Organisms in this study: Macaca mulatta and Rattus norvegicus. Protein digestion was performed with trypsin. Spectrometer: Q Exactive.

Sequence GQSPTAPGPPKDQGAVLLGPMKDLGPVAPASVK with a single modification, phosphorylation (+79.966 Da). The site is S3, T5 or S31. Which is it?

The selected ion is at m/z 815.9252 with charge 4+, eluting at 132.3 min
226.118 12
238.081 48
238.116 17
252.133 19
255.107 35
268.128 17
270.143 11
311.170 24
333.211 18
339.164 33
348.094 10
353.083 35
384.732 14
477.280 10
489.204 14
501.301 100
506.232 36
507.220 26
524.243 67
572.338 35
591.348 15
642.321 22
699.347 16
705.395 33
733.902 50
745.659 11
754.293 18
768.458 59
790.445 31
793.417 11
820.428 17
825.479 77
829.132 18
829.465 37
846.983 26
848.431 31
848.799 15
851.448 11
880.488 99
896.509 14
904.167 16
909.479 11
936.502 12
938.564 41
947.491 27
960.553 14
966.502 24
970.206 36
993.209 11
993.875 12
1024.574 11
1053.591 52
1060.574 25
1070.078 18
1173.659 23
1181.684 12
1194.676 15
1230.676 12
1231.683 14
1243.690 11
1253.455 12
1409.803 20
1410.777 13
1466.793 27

The modified site is S3, giving GQS(+79.97)PTAPGPPKDQGAVLLGPMKDLGPVAPASVK. Take b3 at 353.083 and y30(3+) at 970.206: this evidence fits S3 and not T5. Take y5 at 501.301, y9 at 825.479 and y27(3+) at 880.488: this evidence fits S3 and not S31.

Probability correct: 0.98
Annotation: 333.211 y3; 501.301 y5; 572.338 y6; 768.458 y8; 384.732 y8(2+); 825.479 y9; 938.564 y10; 1053.591 y11; 1181.684 y12; 591.348 y12(2+); 705.395 y14(2+); 1466.793 y15; 733.902 y15(2+); 790.445 y16(2+); 846.983 y17(2+); 960.553 y20(2+); 1024.574 y21(2+); 1194.676 y24(2+); 829.132 y25(3+); 880.488 y27(3+); 904.167 y28(3+); 970.206 y30(3+); 353.083 b3; 255.107 b3-H3PO4; 524.243 b6-H3PO4; 226.118 int(APG); 252.133 int(PGP); 270.143 int(PTA); 477.280 int(PGPPK); 642.321 int(PMKDLG); 829.465 y25(3+) isotope